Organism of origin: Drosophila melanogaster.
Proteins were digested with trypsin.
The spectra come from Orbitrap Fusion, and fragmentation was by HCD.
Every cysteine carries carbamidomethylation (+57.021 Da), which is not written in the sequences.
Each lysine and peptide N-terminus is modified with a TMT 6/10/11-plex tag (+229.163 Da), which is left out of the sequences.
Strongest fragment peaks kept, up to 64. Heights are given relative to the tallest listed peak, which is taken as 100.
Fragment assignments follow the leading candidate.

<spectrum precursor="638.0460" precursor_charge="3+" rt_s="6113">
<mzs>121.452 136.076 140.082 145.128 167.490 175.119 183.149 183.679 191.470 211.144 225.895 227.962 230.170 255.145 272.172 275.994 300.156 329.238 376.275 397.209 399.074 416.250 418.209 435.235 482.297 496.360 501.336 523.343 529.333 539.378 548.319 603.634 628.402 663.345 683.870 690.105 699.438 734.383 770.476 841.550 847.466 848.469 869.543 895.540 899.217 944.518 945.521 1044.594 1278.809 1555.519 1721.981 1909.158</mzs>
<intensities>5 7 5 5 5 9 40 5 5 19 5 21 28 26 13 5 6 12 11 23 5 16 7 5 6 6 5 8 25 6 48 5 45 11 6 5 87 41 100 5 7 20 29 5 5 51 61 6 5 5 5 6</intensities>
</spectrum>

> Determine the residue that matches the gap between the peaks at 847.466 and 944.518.
The gap comes to 97.052. The residue that fits is proline (P), residue mass 97.053.

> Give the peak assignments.
ion	m/z
y1	175.119
y2	272.172
y3	435.235
y4	548.319
y5	663.345
y6	734.383
y7	847.466
y8	944.518
b1	416.250
b2	529.333
b3	628.402
b4	699.438
b5	770.476
b6	869.543
y2-NH3	255.145
y3-NH3	418.209
a2	501.336
a6	841.550
internal-PI-CO	183.149
internal-PI	211.144
internal-IAD	300.156
internal-PIAD	397.209
Imm-Y	136.076
tag ion	230.170
y8 isotope	945.521

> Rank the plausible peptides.
- WLVAAVVPIADIYPR (0.99)